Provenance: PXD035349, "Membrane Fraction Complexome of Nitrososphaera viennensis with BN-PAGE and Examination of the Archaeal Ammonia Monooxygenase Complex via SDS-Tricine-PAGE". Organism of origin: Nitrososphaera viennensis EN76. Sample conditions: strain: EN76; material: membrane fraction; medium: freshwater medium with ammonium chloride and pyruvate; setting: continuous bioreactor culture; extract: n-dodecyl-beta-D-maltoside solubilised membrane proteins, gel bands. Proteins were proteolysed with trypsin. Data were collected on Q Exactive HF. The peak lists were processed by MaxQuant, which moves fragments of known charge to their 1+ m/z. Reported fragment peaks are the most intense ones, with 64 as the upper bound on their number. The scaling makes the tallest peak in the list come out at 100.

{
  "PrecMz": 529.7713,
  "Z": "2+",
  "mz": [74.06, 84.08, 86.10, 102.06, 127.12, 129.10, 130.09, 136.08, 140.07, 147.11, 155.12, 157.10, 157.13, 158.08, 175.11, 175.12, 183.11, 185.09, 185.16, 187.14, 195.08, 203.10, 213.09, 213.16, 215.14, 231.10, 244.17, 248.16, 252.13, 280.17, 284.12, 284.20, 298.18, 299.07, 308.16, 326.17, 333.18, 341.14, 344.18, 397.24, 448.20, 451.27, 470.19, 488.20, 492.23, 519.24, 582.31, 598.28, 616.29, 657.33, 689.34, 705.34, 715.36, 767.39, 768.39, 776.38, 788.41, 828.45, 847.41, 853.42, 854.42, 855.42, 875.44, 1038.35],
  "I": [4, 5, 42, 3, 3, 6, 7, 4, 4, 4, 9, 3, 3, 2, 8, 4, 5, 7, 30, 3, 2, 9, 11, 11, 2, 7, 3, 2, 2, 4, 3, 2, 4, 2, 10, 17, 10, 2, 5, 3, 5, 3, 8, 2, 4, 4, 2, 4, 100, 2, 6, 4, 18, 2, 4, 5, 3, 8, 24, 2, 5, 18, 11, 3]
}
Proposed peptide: ETIVPADGEK (confidence 99%)
Mods: none
Monoisotopic mass: 1057.5292 Da
Precursor mass error: -1.0 ppm
Matched intensity: 63%
Bond coverage: 7 of 9
Source protein: Uncharacterized protein family UPF0104 (NVIE_008300, A0A060HHK7)
Organism: Nitrososphaera viennensis
Measured neutral mass: 1057.528 Da
What each peak is: {"imm(T)": 74.06, "imm(K-17)": 84.08, "imm(L/I)": 86.10, "a1": 102.06, "y1-18": 129.10, "y1-17": 130.09, "y1": 147.11, "int(IV-28)": 185.16, "int(TI-28)": 187.14, "a2": 203.10, "b2-18": 213.09, "int(IV)": 213.16, "int(TI)": 215.14, "b2": 231.10, "int(PAD)": 284.12, "b3-18": 326.17, "y3": 333.18, "int(PADG)": 341.14, "b3": 344.18, "y4": 448.20, "int(PADGE)": 470.19, "y5": 519.24, "y6-18": 598.28, "y6": 616.29, "y7": 715.36, "y8": 828.45}